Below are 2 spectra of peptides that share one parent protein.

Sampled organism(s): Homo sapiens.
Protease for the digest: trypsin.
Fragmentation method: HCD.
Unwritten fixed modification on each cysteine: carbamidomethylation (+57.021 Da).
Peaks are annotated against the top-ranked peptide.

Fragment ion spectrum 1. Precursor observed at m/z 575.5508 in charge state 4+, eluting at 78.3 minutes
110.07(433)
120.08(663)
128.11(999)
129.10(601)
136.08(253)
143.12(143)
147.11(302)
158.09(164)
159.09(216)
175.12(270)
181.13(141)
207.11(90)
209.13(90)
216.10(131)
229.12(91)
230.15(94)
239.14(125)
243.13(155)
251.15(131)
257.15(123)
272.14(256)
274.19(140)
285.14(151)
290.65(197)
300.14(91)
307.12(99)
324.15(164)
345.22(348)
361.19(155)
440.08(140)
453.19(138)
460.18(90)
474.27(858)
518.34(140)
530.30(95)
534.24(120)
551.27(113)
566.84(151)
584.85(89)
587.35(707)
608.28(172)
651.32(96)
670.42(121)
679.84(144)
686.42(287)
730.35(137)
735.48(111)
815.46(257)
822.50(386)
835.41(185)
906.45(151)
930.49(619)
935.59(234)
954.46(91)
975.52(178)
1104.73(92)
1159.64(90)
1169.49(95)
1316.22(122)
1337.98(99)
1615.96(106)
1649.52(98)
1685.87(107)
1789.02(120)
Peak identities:
y1: 175.12
y2: 274.19
y3: 345.22
y4: 474.27
y5: 587.35
y6: 686.42
y7: 815.46
y8: 930.49
y10: 1159.64
b2: 285.14
b4: 608.28
b5++: 361.19
b6: 835.41
b7: 906.45
y1-NH3: 158.09
a1: 128.11
a2: 257.15
internal EV: 229.12
internal TK: 230.15
internal IE: 243.13
internal HL: 251.15
internal WH: 324.15
internal EWH: 453.19
internal WHLN: 551.27
imm(H): 110.07
imm(F): 120.08
imm(W): 159.09
Rank 1: [Acetyl]-IEWHLNAFSTKDEVIEAVR
Confidence in the match: very high

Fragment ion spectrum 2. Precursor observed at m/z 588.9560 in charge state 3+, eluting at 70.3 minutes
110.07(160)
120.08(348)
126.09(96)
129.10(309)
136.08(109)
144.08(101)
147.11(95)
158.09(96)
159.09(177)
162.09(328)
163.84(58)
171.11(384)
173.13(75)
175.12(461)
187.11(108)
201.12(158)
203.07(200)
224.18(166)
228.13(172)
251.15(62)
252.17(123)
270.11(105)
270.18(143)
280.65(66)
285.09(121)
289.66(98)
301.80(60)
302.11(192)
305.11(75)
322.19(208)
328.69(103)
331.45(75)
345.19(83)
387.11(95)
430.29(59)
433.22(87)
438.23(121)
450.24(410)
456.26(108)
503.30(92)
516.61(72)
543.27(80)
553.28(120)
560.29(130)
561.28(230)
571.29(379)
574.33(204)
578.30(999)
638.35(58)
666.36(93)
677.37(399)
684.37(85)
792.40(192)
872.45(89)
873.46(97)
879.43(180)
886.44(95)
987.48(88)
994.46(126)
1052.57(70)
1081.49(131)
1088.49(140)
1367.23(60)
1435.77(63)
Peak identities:
y1: 175.12
y2: 322.19
y3: 450.24
y4: 578.30
y4++: 289.66
y5: 677.37
y6: 792.40
y7: 879.43
y8: 994.46
y9: 1081.49
b2: 270.18
b3: 456.26
b4: 571.29
b5: 684.37
b7: 886.44
b9: 1088.49
y1-NH3: 158.09
y3-NH3: 433.22
y4-H2O: 560.29
y4-NH3: 561.28
b2-H2O: 252.17
b4-H2O: 553.28
b5-H2O: 666.36
internal IS-CO: 173.13
internal IS: 201.12
internal SD: 203.07
internal VQ: 228.13
internal WD: 302.11
imm(F): 120.08
imm(W): 159.09
Rank 1: [Acetyl]-VKWDISDSDVQQFR
Confidence in the match: very high

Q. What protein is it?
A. Collagen alpha-1(XIV) chain (COL14A1, Q05707).